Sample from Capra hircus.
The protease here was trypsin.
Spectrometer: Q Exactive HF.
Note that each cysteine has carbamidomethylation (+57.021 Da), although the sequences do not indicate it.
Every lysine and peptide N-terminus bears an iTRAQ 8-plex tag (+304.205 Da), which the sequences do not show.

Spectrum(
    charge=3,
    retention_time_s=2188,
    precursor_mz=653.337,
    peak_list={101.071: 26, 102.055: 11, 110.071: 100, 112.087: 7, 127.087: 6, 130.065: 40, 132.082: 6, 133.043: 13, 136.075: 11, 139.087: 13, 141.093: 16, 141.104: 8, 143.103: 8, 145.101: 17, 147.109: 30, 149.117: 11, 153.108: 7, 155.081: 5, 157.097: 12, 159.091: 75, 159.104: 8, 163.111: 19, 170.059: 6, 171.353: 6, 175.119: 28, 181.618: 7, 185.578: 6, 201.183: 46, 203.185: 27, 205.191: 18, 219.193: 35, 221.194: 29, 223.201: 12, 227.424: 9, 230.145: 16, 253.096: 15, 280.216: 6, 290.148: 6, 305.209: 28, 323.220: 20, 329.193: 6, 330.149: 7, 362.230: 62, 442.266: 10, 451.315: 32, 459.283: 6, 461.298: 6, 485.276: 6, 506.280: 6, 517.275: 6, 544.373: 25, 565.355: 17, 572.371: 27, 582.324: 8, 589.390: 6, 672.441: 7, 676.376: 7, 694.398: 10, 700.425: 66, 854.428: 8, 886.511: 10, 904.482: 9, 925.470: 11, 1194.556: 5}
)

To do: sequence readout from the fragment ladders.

A neutral mass of 1956.989 Da follows from the precursor at m/z 653.337 with charge 3+.

Series: y; read from: C-terminus; start: water plus a proton (19.018):
y1 451.315: +432.297 = K(+304.21)
y2 565.355: +114.040 = N
y3 694.398: +129.043 = E
y4 854.428: +160.030 = C(+57.02)
y5 925.470: +71.042 = A
Final y -> MH+: 1032.53 = an unread stretch

Reading the b ions from the N-terminus, with a proton (1.007) as the start:
b1 362.230: +361.223 = G with the terminal +304.21
b2 459.283: +97.053 = P
b3 572.371: +113.088 = L/I
b4 700.425: +128.054 = Q
b5 886.511: +186.086 = W

From b 886.511, y 925.470 and the neutral mass: 147.02 = M(+15.99)

GPIQWM[+15.9949]ACENK is the matched peptide, and its calculated mass is 1957.001 Da. Caveat: nothing in these steps tells L from I.

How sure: 99%
Matched peaks:
mz,ion
101.071,immonium Q
102.055,immonium E
133.043,immonium C(cam)
159.091,immonium W
305.209,cleaved tag
362.230,b1
451.315,y1
459.283,b2
544.373,a3
565.355,y2
572.371,b3
676.376,y3-H2O
694.398,y3
700.425,b4
854.428,y4
886.511,b5
925.470,y5